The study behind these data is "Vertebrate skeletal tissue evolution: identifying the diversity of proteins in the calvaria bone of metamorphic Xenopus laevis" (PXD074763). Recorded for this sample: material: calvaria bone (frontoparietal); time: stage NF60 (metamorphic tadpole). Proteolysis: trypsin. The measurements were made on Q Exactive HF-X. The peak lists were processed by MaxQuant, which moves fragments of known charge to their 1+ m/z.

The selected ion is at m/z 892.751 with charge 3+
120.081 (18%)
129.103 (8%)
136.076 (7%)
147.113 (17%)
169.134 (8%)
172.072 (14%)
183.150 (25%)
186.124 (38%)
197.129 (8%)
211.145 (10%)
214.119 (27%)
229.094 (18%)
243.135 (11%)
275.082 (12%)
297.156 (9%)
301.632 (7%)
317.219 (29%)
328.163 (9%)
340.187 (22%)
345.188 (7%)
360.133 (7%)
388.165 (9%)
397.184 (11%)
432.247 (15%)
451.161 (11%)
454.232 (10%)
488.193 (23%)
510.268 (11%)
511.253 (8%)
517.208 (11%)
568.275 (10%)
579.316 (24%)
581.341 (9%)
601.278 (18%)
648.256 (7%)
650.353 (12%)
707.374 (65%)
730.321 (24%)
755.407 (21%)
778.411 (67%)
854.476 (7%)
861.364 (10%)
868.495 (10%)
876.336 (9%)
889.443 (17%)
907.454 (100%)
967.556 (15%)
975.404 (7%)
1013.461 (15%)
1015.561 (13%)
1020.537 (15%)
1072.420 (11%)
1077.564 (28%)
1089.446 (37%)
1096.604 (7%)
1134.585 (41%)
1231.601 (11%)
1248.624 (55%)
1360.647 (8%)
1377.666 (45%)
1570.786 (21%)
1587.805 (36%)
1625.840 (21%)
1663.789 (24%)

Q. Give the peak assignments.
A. 120.081 [immonium F], 129.103 [y1-H2O], 147.113 [y1], 172.072 [int(GN)], 183.150 [int(PL-CO)], 186.124 [a2], 211.145 [int(PL)], 214.119 [b2], 229.094 [int(GGN)], 243.135 [int(IE)], 275.082 [int(NC(+57.02))], 317.219 [y3], 328.163 [b3], 340.187 [int(PLE)], 345.188 [y7-H2O^2], 360.133 [int(MGGN)], 388.165 [int(NC(+57.02)I)], 432.247 [y4], 454.232 [y9^2], 488.193 [b4], 511.253 [int(PLENG)], 517.208 [int(NC(+57.02)IE)], 568.275 [int(PLENGG)], 579.316 [y5], 601.278 [b5], 650.353 [y6], 707.374 [y7], 730.321 [b6], 778.411 [y8], 861.364 [b7], 889.443 [y9-H2O], 907.454 [y9], 975.404 [b9], 1020.537 [y10], 1072.420 [b10-NH3], 1077.564 [y11], 1089.446 [b10], 1134.585 [y12], 1231.601 [y13-NH3], 1248.624 [y13], 1360.647 [y14-NH3], 1377.666 [y14], 1570.786 [y16-NH3], 1587.805 [y16]

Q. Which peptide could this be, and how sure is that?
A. NVNC(+57.02)IEMGGNPLENGGIEAGAFDGLK, probability 99%

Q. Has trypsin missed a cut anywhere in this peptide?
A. Count: 0.

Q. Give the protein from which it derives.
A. Biglycan (bgn.S, Q6GLQ6), residues 187 to 212 (other genes whose proteins hold it: 1).